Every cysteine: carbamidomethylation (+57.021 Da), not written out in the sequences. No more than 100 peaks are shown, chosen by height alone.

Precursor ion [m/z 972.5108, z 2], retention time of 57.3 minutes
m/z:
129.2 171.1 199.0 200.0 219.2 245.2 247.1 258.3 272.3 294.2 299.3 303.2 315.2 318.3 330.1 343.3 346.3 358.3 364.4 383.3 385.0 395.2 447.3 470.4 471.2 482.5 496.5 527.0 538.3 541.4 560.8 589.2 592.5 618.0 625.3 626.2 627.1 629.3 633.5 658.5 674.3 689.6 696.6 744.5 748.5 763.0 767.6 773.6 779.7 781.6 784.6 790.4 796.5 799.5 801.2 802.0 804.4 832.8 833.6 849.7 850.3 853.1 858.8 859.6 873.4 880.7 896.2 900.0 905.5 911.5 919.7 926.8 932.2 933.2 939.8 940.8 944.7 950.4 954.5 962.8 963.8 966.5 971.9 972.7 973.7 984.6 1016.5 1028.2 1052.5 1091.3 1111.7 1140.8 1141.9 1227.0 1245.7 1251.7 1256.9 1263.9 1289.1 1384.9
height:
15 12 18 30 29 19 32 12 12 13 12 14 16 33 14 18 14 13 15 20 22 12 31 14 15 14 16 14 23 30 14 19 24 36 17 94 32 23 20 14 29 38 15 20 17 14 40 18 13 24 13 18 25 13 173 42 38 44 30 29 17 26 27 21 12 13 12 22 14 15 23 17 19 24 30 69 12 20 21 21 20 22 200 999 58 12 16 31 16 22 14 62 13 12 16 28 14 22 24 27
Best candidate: M(+15.99)VAELEDPYILIHEKK (0.90)
Modified residues: oxidation on M1 | Theoretical neutral mass: 1943.0074 Da | Precursor mass error: -0.2 ppm | Matched intensity: 12% | Bonds covered: 8 of 15 | Precursor neutral mass: 1943.007 Da
Interpreted peaks: 1140.8 y9 | 767.6 y6 | 804.4 b7 | 318.3 b3 | 247.1 b2 | 447.3 b4 | 541.4 y4 | 849.7 y14(2+) | 219.2 a2 | 1384.9 y11 | 129.2 y1-H2O | 1141.9 y9 13C | 880.7 y7 | 873.4 a8 | 258.3 y2-NH3

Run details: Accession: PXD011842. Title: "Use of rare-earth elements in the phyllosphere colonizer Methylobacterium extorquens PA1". The biological source of the sample is Methylorubrum extorquens PA1. Sample conditions: strain: PA1; material: bacterial cells. Enzymatic digestion was performed using trypsin. The mass spectrometer used was Orbitrap Fusion, with HCD as the fragmentation method. Fragment tolerance: 0.5 m/z.